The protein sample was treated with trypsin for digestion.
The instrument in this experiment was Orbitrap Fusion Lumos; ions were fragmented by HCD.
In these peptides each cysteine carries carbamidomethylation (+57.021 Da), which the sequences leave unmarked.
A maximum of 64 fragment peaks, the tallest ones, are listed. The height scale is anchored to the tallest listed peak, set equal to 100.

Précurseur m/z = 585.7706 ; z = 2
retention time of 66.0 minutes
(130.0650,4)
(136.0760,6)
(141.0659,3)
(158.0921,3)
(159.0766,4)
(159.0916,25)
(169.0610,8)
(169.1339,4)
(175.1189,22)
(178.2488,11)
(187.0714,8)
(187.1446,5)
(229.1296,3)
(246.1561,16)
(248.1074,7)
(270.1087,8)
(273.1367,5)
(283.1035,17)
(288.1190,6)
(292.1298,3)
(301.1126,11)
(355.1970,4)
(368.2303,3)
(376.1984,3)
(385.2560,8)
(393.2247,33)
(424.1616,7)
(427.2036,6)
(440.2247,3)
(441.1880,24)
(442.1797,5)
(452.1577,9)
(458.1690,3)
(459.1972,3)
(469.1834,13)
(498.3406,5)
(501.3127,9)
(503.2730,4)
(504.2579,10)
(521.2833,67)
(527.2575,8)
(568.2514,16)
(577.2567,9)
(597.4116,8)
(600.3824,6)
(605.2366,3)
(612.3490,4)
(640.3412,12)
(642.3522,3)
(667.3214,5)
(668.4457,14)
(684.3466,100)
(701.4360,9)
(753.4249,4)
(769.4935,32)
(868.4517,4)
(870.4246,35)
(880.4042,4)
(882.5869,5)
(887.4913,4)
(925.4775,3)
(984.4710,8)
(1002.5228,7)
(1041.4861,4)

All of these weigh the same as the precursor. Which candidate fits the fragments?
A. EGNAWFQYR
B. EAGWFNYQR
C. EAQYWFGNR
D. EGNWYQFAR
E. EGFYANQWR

D.

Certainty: high, 99%
Peak labels: 136.0760 [imm(Y)], 158.0921 [y1-NH3], 159.0766 [a2], 159.0916 [imm(W)], 169.0610 [b2-H2O], 175.1189 [y1], 187.0714 [b2], 229.1296 [y2-NH3], 246.1561 [y2], 283.1035 [b3-H2O], 292.1298 [int YQ], 301.1126 [b3], 376.1984 [y3-NH3], 393.2247 [y3], 427.2036 [y6-NH3++], 469.1834 [b4-H2O], 503.2730 [y4-H2O], 504.2579 [y4-NH3], 521.2833 [y4], 577.2567 [p-NH3++], 667.3214 [y5-NH3], 684.3466 [y5], 870.4246 [y6], 984.4710 [y7], 1041.4861 [y8]
Another precursor seems to contribute: GETITAVIPIR, 2+, precursor 585.35. Ions: 288.1190 [b3], 385.2560 [y3], 498.3406 [y4], 597.4116 [y5], 668.4457 [y6], 769.4935 [y7]